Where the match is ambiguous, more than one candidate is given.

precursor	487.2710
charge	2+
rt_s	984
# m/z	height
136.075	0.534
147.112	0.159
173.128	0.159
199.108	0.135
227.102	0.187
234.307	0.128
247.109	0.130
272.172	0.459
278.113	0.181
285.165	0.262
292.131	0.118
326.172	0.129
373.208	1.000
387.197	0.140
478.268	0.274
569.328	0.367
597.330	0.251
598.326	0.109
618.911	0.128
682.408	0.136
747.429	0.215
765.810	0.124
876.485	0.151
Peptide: QYLPVPEK, 95%
Modifications: none; Formula: C46H72N10O13; Calculated monoisotopic mass: 972.5280 Da; Error: -0.6 ppm; Backbone bonds with an ion: 4 of 7; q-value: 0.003; Protein's organism: Eubacterium maltosivorans; Order not shown by the fragments: Q1-Y2, P4-V5, P6-E7
Peaks accounted for:
mz,ion
373.208,y(3)
136.075,imm(Y)
569.328,y(5)
478.268,parent-H2O++
285.165,y(5)++
227.102,internal PE
147.112,y(1)
387.197,b(3)-H2O
682.408,y(6)
199.108,internal PE-CO
326.172,internal VPE
292.131,b(2)

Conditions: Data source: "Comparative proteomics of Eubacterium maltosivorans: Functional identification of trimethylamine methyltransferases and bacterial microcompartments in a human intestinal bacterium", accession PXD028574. In terms of species, the sample is from Eubacterium maltosivorans. The sample: material: cells; medium: basal medium with 2.5 g/L peptone and 2.5 g/L yeast extract; treatment: betaine; dose: 20 mM; time: late exponential phase. Digestion of the proteins employed trypsin. Fragmentation: HCD; instrument: Orbitrap Exploris 480.